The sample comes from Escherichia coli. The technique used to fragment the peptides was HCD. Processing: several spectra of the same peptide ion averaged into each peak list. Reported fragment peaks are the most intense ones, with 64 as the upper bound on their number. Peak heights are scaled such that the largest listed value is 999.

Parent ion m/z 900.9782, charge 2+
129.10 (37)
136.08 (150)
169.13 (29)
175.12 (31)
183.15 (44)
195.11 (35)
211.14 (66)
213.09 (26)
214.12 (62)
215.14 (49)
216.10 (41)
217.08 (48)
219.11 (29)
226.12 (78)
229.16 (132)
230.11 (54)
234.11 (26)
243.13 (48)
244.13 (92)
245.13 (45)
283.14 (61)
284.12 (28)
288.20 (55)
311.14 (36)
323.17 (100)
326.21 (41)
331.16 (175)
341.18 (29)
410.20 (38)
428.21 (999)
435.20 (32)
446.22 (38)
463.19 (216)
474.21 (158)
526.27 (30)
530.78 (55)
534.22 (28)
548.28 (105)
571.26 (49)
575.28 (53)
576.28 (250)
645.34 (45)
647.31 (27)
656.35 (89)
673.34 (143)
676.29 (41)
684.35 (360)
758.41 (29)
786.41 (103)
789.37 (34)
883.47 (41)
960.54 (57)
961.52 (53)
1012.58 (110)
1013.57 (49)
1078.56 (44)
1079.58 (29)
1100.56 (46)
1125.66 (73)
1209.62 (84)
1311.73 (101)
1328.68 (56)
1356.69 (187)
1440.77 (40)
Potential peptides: {"AAAFEGELIPASQIDRL": 0.90}
Molecular formula: C80H129N21O26 | Bond coverage: 6 of 16 | Protein: Large ribosomal subunit protein uL10 (rplJ, P0A7J3) | Location: 110-126 | Residues the ladder does not order: G6-E7, I9-D15, R16-L17
What each peak is: 214.12 b3+, 288.20 y2+, 676.29 b7+, 789.37 b8+, 1012.58 y9+, 1013.57 y9+ 13C, 1125.66 y10+, 1311.73 y12+, 1440.77 y13+